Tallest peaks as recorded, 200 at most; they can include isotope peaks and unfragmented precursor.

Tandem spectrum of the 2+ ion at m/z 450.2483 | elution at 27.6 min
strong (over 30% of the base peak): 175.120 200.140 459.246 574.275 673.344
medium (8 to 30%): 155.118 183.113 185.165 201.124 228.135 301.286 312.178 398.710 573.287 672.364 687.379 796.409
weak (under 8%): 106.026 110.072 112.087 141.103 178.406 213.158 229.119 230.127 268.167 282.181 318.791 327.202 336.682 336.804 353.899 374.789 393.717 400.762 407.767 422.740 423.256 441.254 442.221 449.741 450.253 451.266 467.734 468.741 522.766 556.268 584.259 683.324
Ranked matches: {"NLVNFHR": "very strong, 98%"}
Elemental formula: C40H62N14O10 | Theoretical neutral mass: 898.4773 Da | Error: +5.2 ppm | Intensity explained: 48% | Bond coverage: 5 of 6 | Source protein: Phospholipase A2, membrane associated (PLA2G2A, P14555) | Protein positions: 21-27 | Organism: Homo sapiens
Peak annotations:
ion	m/z
immonium H	110.072
immonium R-NH3	112.087
y1+	175.120
internal-LV-CO	185.165
a2+	200.140
internal-LV	213.158
b2+	228.135
y2+	312.178
b3+	327.202
y5++	336.682
y3-NH3+	442.221
y3+	459.246
y4-NH3+	556.268
y4+	573.287
y5+	672.364

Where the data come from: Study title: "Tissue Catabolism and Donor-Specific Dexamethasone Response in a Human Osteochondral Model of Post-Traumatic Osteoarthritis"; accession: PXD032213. Species of origin: Homo sapiens. enzyme=trypsin. MS/MS on Q Exactive HF-X, fragmentation by HCD.